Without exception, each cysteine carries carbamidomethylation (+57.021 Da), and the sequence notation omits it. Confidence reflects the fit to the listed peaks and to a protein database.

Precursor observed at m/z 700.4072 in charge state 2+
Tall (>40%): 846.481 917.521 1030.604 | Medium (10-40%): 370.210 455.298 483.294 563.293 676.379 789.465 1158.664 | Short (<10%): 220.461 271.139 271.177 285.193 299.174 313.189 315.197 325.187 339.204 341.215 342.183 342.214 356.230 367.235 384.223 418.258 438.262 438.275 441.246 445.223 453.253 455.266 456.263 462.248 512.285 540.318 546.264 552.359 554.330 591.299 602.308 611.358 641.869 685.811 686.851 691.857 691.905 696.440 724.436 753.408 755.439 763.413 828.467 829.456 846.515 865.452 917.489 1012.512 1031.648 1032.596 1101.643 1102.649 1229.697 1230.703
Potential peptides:
1. VAAGAIAGLLTWTR [very strong]
PTMs: none
Calculated mass: 1398.7983 Da
Bond coverage: 10 of 13
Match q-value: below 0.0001
Residues whose order the peaks leave open: V1-A2, W12-R14
Explained peaks:
ion	m/z
y3 +WTR	462.248
y4 +T	563.293
y5 +L	676.379
y6 +L	789.465
y7 +G	846.481
y8 +A	917.521
y9 +I	1030.604
y10 +A	1101.643
y11 +G	1158.664
y12 +A	1229.697
b4	299.174
b5 +A	370.210
b6 +I	483.294
b7 +A	554.330
b8 +G	611.358
b9 +L	724.436
y3-NH3	445.223
y4-NH3	546.264
y7-H2O	828.467
y7-NH3	829.456
y13-H2O^2	641.869
a4	271.177
a5	342.214
a6	455.298
a9	696.440
int(AAGA)	271.139
int(AGAI)	313.189
y10 iso1	1102.649
y12 iso1	1230.703

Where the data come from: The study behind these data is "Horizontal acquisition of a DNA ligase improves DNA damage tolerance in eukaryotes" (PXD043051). Sample source (organism): Adineta vaga. Sample conditions: material: whole animal soluble protein extract. Digested with trypsin. Instrument of acquisition: timsTOF Pro.